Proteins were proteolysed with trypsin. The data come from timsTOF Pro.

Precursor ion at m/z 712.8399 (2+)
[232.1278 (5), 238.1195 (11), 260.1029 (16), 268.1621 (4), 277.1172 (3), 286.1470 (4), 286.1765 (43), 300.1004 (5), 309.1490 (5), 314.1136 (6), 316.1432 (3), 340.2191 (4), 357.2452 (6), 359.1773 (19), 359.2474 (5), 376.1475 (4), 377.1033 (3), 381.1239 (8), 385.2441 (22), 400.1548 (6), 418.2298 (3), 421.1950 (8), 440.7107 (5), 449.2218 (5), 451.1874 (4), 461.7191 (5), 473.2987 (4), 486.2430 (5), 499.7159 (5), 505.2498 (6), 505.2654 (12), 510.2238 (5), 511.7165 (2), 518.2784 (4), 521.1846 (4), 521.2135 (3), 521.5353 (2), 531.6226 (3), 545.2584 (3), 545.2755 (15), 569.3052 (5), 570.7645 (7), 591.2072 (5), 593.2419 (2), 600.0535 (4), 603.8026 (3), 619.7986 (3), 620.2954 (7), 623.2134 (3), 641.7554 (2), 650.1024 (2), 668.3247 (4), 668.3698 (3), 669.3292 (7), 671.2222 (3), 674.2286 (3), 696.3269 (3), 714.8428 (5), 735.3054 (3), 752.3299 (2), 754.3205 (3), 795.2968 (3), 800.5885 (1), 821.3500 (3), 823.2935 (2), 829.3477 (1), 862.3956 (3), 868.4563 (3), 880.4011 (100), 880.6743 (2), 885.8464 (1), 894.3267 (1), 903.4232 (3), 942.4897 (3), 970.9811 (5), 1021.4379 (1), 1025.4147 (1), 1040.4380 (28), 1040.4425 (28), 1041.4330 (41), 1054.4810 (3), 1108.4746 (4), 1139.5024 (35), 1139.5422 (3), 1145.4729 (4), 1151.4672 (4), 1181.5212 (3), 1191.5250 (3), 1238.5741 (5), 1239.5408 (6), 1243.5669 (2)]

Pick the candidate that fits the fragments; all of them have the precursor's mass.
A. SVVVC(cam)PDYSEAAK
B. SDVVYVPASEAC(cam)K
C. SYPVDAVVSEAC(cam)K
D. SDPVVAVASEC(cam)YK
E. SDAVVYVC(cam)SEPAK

A - SVVVC(cam)PDYSEAAK. Count of matched b and y ions: 13 for A, 1 for B, 1 for C, 2 for D and 1 for E.

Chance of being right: 99%
What each peak is: b3-18 (268.1621) | b3 (286.1765) | int VVC(cam) (359.1773) | int PDY (376.1475) | b4 (385.2441) | y4 (418.2298) | y8^2 (440.7107) | y5 (505.2654) | y9-18^2 (511.7165) | b5 (545.2755) | y11^2 (619.7986) | y6 (668.3247) | y12^2 (669.3292) | y8-18 (862.3956) | y8 (880.4011) | y9 (1040.4380) | y10 (1139.5024) | y11 (1238.5741)